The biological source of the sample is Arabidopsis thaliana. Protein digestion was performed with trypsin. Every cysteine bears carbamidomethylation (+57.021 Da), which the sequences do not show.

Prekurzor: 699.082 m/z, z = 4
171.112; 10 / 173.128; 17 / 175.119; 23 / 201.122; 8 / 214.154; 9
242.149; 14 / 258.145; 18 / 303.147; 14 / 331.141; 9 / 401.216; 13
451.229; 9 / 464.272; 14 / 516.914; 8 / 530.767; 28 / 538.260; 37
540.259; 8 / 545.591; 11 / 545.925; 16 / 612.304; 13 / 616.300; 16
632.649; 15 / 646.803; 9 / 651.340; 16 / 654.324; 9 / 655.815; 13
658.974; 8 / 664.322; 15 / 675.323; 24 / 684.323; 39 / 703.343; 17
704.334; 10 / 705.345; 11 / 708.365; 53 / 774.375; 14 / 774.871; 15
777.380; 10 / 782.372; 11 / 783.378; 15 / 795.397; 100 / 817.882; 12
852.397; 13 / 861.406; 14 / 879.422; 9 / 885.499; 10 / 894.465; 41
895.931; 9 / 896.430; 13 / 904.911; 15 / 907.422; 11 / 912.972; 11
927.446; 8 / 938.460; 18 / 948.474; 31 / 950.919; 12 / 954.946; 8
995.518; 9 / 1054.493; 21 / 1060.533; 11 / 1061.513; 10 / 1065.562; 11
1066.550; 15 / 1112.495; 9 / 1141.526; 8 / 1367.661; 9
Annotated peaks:
175.119	y1+
451.229	y3+
538.260	y4+
651.340	y5+
708.365	y6+
795.397	y7+
894.465	y8+
1054.493	y9+
1141.526	y10+
171.112	b2+
464.272	b4+
1060.533	b11+
530.767	b11++
612.304	b12++
655.815	b13++
684.323	b14++
783.378	b16++
777.380	y7-H2O+
646.803	b13-H2O++
675.323	b14-H2O++
774.375	b16-H2O++
817.882	b17-H2O++
861.406	b18-H2O++
173.128	LS-CO internal
201.122	LS internal
258.145	SGL internal
774.871	b16-H2O++ iso1
Sequences that fit:
1) AVHRPGGGNVDYSGPTSSCVSGLSFER [99%]
Modifications: only the fixed ones
Elemental formula: C117H181N37O41S
Theoretical neutral mass: 2792.2936 Da
Explained intensity: 57%
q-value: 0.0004
Precursor neutral mass: 2792.299 Da
Residues whose order the peaks leave open: A1-V2, H3-R4, P5-D11, P15-T16, F25-E26